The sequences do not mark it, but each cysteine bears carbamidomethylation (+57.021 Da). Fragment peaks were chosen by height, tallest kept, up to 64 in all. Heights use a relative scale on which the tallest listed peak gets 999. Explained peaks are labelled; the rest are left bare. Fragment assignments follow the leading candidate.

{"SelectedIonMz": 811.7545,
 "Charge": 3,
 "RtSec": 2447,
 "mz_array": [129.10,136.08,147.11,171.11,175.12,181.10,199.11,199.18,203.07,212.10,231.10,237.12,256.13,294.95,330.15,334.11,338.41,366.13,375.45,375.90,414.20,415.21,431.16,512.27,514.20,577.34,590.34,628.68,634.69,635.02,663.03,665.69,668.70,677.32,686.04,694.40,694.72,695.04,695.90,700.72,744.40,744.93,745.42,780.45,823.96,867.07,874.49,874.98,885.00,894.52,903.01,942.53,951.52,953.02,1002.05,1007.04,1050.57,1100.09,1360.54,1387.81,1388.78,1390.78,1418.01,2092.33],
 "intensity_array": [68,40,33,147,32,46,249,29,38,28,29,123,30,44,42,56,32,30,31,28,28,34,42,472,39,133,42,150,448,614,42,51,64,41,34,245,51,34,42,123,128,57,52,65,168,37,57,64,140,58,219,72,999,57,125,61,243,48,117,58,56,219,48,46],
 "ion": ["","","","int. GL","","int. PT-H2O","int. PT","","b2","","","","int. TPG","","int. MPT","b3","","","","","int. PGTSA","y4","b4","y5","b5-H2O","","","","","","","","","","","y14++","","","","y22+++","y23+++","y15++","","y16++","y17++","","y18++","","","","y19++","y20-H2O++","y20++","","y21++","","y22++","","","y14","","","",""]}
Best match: SDMPTPGTSATPGLRPGLGKPPAID [99%]
Mods: none
Share of listed intensity explained: 53%
Cleavages seen: 12 of 24
Organism: Homo sapiens
Neutral mass: 2432.242 Da
Stretches of unproven order: S1-D2, P12-K20, P22-D25

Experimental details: Sample origin: Homo sapiens. Fragmentation: HCD.